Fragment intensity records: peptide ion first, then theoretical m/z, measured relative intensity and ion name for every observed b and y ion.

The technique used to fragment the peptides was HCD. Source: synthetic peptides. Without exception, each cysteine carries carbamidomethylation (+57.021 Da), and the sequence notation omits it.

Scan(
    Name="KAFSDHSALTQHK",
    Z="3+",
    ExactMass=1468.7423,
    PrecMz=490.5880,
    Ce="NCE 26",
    peaks=[
    (147.113,16,"y1"),
    (200.139,5,"b2"),
    (257.143,1,"y4 2+"),
    (284.172,8,"y2"),
    (313.685,1,"y5 2+"),
    (343.666,31,"b6 2+"),
    (347.208,1,"b3"),
    (349.203,1,"y6 2+"),
    (387.182,31,"b7 2+"),
    (392.719,14,"y7 2+"),
    (412.230,3,"y3"),
    (422.701,23,"b8 2+"),
    (461.249,22,"y8 2+"),
    (479.243,77,"b9 2+"),
    (513.278,20,"y4"),
    (518.762,3,"y9 2+"),
    (529.767,4,"b10 2+"),
    (549.267,15,"b5"),
    (562.278,10,"y10 2+"),
    (593.796,6,"b11 2+"),
    (626.362,21,"y5"),
    (635.812,43,"y11 2+"),
    (662.326,29,"b12 2+"),
    (671.331,100,"y12 2+"),
    (686.326,8,"b6"),
    (697.399,20,"y6"),
    (773.358,1,"b7"),
    (784.431,17,"y7"),
    (844.395,1,"b8"),
    (1058.526,1,"b10"),
    (1186.585,1,"b11")
]
)

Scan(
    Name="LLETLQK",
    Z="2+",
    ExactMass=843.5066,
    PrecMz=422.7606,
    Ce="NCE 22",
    peaks=[
    (147.113,3,"y1"),
    (227.175,33,"b2"),
    (275.171,3,"y2"),
    (309.676,1,"y5 2+"),
    (356.218,2,"b3"),
    (366.219,3,"y6 2+"),
    (388.255,2,"y3"),
    (457.266,1,"b4"),
    (489.303,12,"y4"),
    (570.350,1,"b5"),
    (618.346,100,"y5"),
    (698.408,1,"b6"),
    (731.430,27,"y6")
]
)

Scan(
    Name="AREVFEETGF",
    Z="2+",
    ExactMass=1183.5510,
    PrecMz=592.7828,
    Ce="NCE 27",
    peaks=[
    (166.086,93,"y1"),
    (223.108,100,"y2"),
    (228.146,3,"b2"),
    (302.166,1,"b5 2+"),
    (324.155,33,"y3"),
    (357.188,4,"b3"),
    (366.687,5,"b6 2+"),
    (431.209,6,"b7 2+"),
    (453.198,5,"y4"),
    (456.257,25,"b4"),
    (481.733,9,"b8 2+"),
    (510.243,6,"b9 2+"),
    (582.241,3,"y5"),
    (603.325,37,"b5"),
    (729.309,2,"y6"),
    (732.367,54,"b6"),
    (861.410,95,"b7"),
    (962.458,71,"b8"),
    (1019.479,60,"b9")
]
)

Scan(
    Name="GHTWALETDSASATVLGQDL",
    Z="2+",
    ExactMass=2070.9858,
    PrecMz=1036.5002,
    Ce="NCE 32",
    peaks=[
    (132.102,28,"y1"),
    (195.088,37,"b2"),
    (247.129,44,"y2"),
    (296.135,41,"b3"),
    (375.187,32,"y3"),
    (432.209,40,"y4"),
    (482.215,20,"b4"),
    (545.293,85,"y5"),
    (549.746,15,"b10 2+"),
    (553.252,63,"b5"),
    (585.265,13,"b11 2+"),
    (628.781,11,"b12 2+"),
    (644.361,12,"y6"),
    (666.336,85,"b6"),
    (714.823,24,"b14 2+"),
    (795.378,100,"b7"),
    (820.899,13,"b16 2+"),
    (896.426,33,"b8"),
    (1011.453,45,"b9"),
    (1098.485,42,"b10"),
    (1169.522,57,"b11"),
    (1256.554,37,"b12"),
    (1327.591,32,"b13"),
    (1428.639,46,"b14"),
    (1527.707,43,"b15"),
    (1640.792,45,"b16"),
    (1697.813,15,"b17")
]
)

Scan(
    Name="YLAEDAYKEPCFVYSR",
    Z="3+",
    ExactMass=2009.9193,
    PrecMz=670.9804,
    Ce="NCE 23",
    peaks=[
    (175.119,1,"y1"),
    (262.151,1,"y2"),
    (277.155,6,"b2"),
    (348.192,1,"b3"),
    (425.214,1,"y3"),
    (464.721,2,"y7 2+"),
    (477.234,1,"b4"),
    (524.283,1,"y4"),
    (592.261,1,"b5"),
    (593.290,1,"y9 2+"),
    (663.298,1,"b6"),
    (671.351,100,"y5"),
    (674.821,1,"y10 2+"),
    (710.340,1,"y11 2+"),
    (767.853,3,"y12 2+"),
    (831.382,1,"y6"),
    (832.375,3,"y13 2+"),
    (867.893,16,"y14 2+"),
    (924.435,1,"y15 2+"),
    (928.435,1,"y7"),
    (1083.499,1,"b9")
]
)

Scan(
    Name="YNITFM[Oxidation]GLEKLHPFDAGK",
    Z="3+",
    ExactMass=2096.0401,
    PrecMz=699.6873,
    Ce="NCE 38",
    peaks=[
    (147.113,26,"y1"),
    (204.134,22,"y2"),
    (275.171,40,"y3"),
    (278.114,98,"b2"),
    (386.193,3,"y7 2+"),
    (390.198,23,"y4"),
    (391.198,10,"b3"),
    (492.245,2,"b4"),
    (537.267,15,"y5"),
    (571.304,2,"y10 2+"),
    (634.320,100,"y6"),
    (656.356,9,"y12 2+"),
    (729.874,6,"y13 2+"),
    (771.378,27,"y7"),
    (803.408,3,"y14 2+"),
    (853.932,3,"y15 2+"),
    (854.432,7,"b14 2+"),
    (884.462,13,"y8"),
    (1012.557,10,"y9"),
    (1141.600,9,"y10"),
    (1311.706,9,"y12")
]
)

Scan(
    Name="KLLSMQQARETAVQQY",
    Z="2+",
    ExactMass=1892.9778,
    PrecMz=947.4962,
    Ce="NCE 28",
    peaks=[
    (182.081,15,"y1"),
    (242.186,9,"b2"),
    (310.140,28,"y2"),
    (355.270,16,"b3"),
    (438.198,19,"y3"),
    (442.302,6,"b4"),
    (537.267,6,"y4"),
    (573.343,10,"b5"),
    (608.304,4,"y5"),
    (643.848,8,"b11 2+"),
    (679.366,26,"b12 2+"),
    (701.401,7,"b6"),
    (728.901,40,"b13 2+"),
    (792.930,86,"b14 2+"),
    (829.460,9,"b7"),
    (856.959,100,"b15 2+"),
    (883.449,9,"y15 2+"),
    (900.497,7,"b8"),
    (994.495,11,"y8"),
    (1056.598,7,"b9"),
    (1065.532,9,"y9"),
    (1185.641,6,"b10"),
    (1193.591,11,"y10"),
    (1286.688,11,"b11"),
    (1321.650,10,"y11"),
    (1357.726,8,"b12"),
    (1452.690,7,"y12"),
    (1456.794,27,"b13"),
    (1539.722,8,"y13")
]
)

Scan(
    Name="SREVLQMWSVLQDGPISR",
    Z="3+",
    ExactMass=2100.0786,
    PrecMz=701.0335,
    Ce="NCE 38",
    peaks=[
    (175.119,10,"y1"),
    (236.648,1,"y4 2+"),
    (244.140,2,"b2"),
    (262.151,11,"y2"),
    (293.171,1,"b5 2+"),
    (373.183,4,"b3"),
    (375.235,2,"y3"),
    (422.721,3,"b7 2+"),
    (472.288,7,"y4"),
    (515.761,3,"b8 2+"),
    (529.309,100,"y5"),
    (559.277,5,"b9 2+"),
    (585.336,14,"b5"),
    (644.336,31,"y6"),
    (713.394,35,"b6"),
    (772.395,37,"y7"),
    (844.435,33,"b7"),
    (885.479,35,"y8"),
    (984.547,9,"y9"),
    (1030.514,6,"b8"),
    (1071.579,20,"y10"),
    (1117.546,11,"b9"),
    (1216.614,7,"b10"),
    (1257.659,3,"y11"),
    (1329.698,2,"b11"),
    (1388.699,1,"y12")
]
)

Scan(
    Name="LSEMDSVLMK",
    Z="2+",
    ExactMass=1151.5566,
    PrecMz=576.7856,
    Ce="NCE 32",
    peaks=[
    (147.113,36,"y1"),
    (201.123,55,"b2"),
    (278.153,34,"y2"),
    (330.166,15,"b3"),
    (391.237,47,"y3"),
    (412.206,4,"y7 2+"),
    (461.206,1,"b4"),
    (490.306,14,"y4"),
    (577.338,45,"y5"),
    (692.365,49,"y6"),
    (762.334,8,"b7"),
    (823.405,71,"y7"),
    (952.448,70,"y8"),
    (1039.480,100,"y9")
]
)